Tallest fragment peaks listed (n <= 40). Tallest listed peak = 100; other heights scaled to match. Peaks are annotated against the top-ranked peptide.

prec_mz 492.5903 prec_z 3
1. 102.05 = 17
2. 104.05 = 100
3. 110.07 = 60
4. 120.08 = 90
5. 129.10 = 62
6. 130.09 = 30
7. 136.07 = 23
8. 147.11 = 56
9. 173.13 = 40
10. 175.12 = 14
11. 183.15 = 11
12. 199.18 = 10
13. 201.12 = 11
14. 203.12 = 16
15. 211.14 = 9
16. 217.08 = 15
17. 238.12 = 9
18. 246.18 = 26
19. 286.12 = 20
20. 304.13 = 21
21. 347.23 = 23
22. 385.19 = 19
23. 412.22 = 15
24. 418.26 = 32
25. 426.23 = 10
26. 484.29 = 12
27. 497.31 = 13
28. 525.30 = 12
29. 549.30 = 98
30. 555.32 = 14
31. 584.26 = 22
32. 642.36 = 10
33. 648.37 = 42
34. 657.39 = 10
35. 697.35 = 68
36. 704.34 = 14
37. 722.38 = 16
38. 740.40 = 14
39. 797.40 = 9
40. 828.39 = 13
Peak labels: 147.11 [y1] | 246.18 [y2] | 347.23 [y3] | 418.26 [y4] | 549.30 [y5] | 648.37 [y6] | 211.14 [b2] | 426.23 [b5] | 525.30 [b6] | 697.35 [b8] | 828.39 [b9] | 129.10 [y1-H2O] | 130.09 [y1-NH3] | 201.12 [y4-NH3^2+] | 183.15 [a2] | 497.31 [a6] | 286.12 [internal MAT-H2O] | 304.13 [internal MAT] | 412.22 [internal PSAGV] | 104.05 [M immonium]
First choice: LPSAGVGDMVMATVK
Probability: 99%
Error: -2.2 ppm; Explained intensity: 61%; Backbone bonds with an ion: 10 of 14; Protein: Large ribosomal subunit protein uL14 (RPL23, A0A671UMH9); Residues: 56-70

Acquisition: In terms of species, the sample is from Sparus aurata. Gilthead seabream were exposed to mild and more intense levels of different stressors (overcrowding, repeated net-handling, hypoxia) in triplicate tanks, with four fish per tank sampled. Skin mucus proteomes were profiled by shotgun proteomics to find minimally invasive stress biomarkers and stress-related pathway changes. The sample: material: skin mucus; treatment: repeated net-handling. Digestion was done with trypsin. The experiment used Q Exactive as its mass spectrometer.